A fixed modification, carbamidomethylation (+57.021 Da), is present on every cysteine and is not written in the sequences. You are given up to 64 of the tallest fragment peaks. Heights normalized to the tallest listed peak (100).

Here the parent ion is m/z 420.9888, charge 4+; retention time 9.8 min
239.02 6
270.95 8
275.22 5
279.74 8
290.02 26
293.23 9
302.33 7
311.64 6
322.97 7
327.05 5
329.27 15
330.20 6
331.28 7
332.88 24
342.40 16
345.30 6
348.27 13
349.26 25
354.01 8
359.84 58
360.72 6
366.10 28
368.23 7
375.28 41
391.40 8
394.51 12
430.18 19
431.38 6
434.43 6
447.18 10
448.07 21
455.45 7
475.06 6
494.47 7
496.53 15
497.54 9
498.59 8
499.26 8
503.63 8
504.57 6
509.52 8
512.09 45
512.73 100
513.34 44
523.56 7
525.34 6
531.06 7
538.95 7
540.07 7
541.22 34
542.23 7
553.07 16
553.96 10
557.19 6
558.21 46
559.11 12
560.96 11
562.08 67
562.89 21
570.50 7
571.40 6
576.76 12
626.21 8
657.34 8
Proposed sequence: R[Label:13C(6)15N(4)]R[Label:13C(6)15N(4)]K[Label:13C(6)15N(2)]PDTIEVQQM[Oxidation]K[Label:13C(6)15N(2)]
Posterior probability: 0.99
Mods: a heavy SILAC label on R1, a heavy SILAC label on R2, a heavy SILAC label on K3, oxidation on M12 and a heavy SILAC label on K13
Elemental formula: C44[13C]24H121N11[15N]12O22S
Mass error: +2.0 ppm
Backbone bonds with an ion: 3 of 12
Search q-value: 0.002
Precursor neutral mass: 1679.926 Da
Order not shown by the fragments: R1-E8, Q11-K13
Ion assignments: {"512.73": "b8++", "562.08": "b9++", "558.21": "y4", "375.28": "b9+++", "430.18": "y3", "329.27": "y5++", "559.11": "y4 isotope", "279.74": "y4++", "657.34": "y5", "431.38": "y3 isotope"}

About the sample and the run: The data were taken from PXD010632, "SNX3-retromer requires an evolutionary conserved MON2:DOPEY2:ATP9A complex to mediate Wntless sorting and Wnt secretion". Sample source (organism): Homo sapiens. The study identifies interaction partners of the retromer-associated sorting nexin SNX3 in human cells to understand how SNX3-retromer sorts the Wnt chaperone Wntless. GFP, GFP-SNX3 and GFP-SNX12 expressing RPE-1 cells were SILAC-labelled, immunoisolated with GFP traps, pooled and analysed together in one multiplexed LC-MS/MS dataset. Conditions of this sample: strain: RPE-1; material: cell lysate; extract: GFP nanotrap immunoprecipitation; silac channels: GFP (light), GFP-SNX3 (medium), GFP-SNX12 (heavy). Proteins were proteolysed with trypsin. Note that the data were acquired on LTQ Orbitrap Velos with CID fragmentation. MS2 resolution: low (0.5 m/z tolerance).